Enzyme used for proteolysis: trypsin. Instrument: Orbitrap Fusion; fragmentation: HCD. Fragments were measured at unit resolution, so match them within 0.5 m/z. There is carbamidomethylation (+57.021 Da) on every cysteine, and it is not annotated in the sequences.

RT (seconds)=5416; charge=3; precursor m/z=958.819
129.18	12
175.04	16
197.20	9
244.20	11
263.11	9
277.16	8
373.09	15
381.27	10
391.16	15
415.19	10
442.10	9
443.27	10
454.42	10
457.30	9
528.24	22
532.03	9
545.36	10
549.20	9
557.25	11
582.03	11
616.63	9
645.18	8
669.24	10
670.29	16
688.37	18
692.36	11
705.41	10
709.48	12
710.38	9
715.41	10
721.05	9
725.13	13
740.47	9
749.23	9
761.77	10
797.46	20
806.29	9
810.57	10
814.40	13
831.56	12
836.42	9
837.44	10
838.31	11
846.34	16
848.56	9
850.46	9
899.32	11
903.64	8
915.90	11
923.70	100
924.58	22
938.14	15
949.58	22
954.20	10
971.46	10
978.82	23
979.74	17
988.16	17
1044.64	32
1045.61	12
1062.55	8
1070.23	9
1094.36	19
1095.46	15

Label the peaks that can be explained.
391.16 is y3; 528.24 is y4; 740.47 is y6; 797.46 is y7; 1062.55 is y10; 846.34 is y16^2+; 923.70 is y18^2+; 988.16 is y19^2+; 1044.64 is y20^2+; 1094.36 is y21^2+; 373.09 is b4; 688.37 is b7; 557.25 is b6-H2O; 670.29 is b7-H2O; 175.04 is y1 or a2

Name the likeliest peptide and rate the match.
DSLGSDLVIEPGAVNLMTAGHGIVHSER - 99%

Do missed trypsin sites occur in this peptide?
No.

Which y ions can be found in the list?
y3, y4, y6, y7, y10, y16, y18, y19, y20 and y21.